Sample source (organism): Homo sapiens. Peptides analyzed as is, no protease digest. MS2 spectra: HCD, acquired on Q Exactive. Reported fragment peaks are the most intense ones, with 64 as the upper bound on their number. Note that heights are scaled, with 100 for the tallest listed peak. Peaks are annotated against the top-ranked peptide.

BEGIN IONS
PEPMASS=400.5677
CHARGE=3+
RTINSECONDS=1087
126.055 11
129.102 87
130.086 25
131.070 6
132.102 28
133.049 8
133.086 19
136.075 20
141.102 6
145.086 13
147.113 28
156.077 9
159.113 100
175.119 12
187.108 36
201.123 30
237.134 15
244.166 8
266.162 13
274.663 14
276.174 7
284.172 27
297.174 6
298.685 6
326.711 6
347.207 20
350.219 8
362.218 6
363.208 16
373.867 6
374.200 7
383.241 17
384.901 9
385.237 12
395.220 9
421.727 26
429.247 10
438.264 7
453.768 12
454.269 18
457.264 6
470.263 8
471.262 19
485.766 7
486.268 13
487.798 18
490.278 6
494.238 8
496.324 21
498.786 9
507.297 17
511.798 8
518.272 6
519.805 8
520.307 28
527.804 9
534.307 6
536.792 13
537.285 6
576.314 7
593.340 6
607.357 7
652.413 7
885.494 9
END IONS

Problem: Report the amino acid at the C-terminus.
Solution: Lysine [K].

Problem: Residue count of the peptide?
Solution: 10 residues long.

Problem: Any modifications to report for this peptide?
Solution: No, nothing to report.

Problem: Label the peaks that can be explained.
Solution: {"y_1 +K": 147.113, "y_2 +H": 284.172, "y_3 +V": 383.241, "y_4 +I": 496.324, "y_7 +NFQ": 885.494, "y_8²⁺ +K": 507.297, "b_2 +SV": 187.108, "b_4 +KN": 429.247, "b_5 +F": 576.314, "y_1-H2O": 129.102, "y_1-NH3": 130.086, "y_2-H2O": 266.162, "y_5-NH3": 607.357, "y_8-NH3²⁺": 498.786, "a_2": 159.113, "int IVH": 350.219, "int KNFQ": 518.272}

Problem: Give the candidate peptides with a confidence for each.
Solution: SVKNFQIVHK
Chance of being right: 99%